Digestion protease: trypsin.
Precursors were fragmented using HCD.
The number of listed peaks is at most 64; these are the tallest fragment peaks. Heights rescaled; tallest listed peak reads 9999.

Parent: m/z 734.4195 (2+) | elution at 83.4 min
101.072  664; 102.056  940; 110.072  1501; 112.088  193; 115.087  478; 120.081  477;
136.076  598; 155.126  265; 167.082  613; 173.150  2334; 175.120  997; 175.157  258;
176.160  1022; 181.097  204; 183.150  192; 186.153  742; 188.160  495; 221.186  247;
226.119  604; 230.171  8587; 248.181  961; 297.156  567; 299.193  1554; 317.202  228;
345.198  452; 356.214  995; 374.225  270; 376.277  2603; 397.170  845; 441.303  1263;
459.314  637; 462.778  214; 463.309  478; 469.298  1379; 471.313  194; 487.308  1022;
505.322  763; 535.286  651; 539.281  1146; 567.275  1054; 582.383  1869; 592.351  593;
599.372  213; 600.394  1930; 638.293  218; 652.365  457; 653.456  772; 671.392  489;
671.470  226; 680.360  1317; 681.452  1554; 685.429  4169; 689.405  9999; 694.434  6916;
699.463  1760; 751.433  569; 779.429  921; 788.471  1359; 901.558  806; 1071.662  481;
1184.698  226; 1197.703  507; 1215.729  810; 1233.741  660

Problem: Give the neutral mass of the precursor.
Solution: 1466.824 Da, the result of (m/z minus 1.00728) times 2.

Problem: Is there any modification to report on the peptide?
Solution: Yes. Present: a TMT 6/10/11-plex tag on the N-terminus, phosphorylation on S1 and a TMT 6/10/11-plex tag on K9.

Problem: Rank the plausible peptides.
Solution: [TMT6plex]-S[Phospho]GILVPSEK[TMT6plex] - confident

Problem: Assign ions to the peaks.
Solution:
* 376.277 = y1
* 505.322 = y2
* 592.351 = y3
* 689.405 = y4
* 788.471 = y5
* 901.558 = y6
* 1071.662 = y8
* 397.170 = b1
* 567.275 = b3
* 680.360 = b4
* 779.429 = b5
* 487.308 = y2-H2O
* 671.392 = y4-H2O
* 356.214 = b2-H3PO4
* 469.298 = b3-H3PO4
* 582.383 = b4-H3PO4
* 681.452 = b5-H3PO4
* 539.281 = a3
* 652.365 = a4
* 751.433 = a5
* 685.429 = precursor-H3PO4^2
* 102.056 = imm(E)
* 230.171 = tag ion

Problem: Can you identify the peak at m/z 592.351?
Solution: m/z 592.351 is assigned as y3, that is, the last 3 residues (SEK), charge 1+.

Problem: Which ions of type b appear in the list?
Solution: b1, b3, b4 and b5.

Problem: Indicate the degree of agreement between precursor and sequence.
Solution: The m/z should be 734.4148 in theory, so the error is +6.3 ppm.